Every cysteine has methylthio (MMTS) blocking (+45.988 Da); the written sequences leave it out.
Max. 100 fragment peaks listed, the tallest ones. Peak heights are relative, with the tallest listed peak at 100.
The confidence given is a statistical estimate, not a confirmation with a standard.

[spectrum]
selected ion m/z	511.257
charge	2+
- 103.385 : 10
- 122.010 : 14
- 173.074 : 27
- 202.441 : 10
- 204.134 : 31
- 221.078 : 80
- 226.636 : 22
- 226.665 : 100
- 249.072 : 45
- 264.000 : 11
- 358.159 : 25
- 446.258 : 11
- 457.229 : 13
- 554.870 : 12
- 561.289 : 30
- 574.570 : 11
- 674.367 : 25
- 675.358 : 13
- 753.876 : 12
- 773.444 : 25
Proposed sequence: VCVIDEIGK (prob. 99%)
Molecular formula: C43H76N10O14S2
Share of listed intensity explained: 54%
Backbone bonds with an ion: 5 of 8
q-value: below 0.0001
Protein's organism: Homo sapiens
Precursor neutral mass: 1020.499 Da
Stretches of unproven order: V1-C2, E6-I7, G8-K9
Annotated peaks: [(204.134, "y(2)"), (221.078, "a(2)"), (249.072, "b(2)"), (358.159, "IDE internal"), (446.258, "y(4)"), (457.229, "VIDE internal"), (561.289, "y(5)"), (674.367, "y(6)"), (773.444, "y(7)")]

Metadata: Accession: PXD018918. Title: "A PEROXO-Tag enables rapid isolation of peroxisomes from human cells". Taxonomy: Homo sapiens. The study introduces a peroxisome-targeted 3XHA epitope tag (PEROXO-Tag) and an anti-HA immunoprecipitation workflow for rapid isolation of peroxisomes from HEK293T cells, characterised by proteomics. Recorded for this sample: strain: HEK293T; material: whole-cell lysate; extract: none (whole-cell digest); pool: Control-PEROXO and HA-PEROXO cells combined, high pH fractionated. The peptides result from digestion with trypsin. The instrument was Q Exactive HF-X.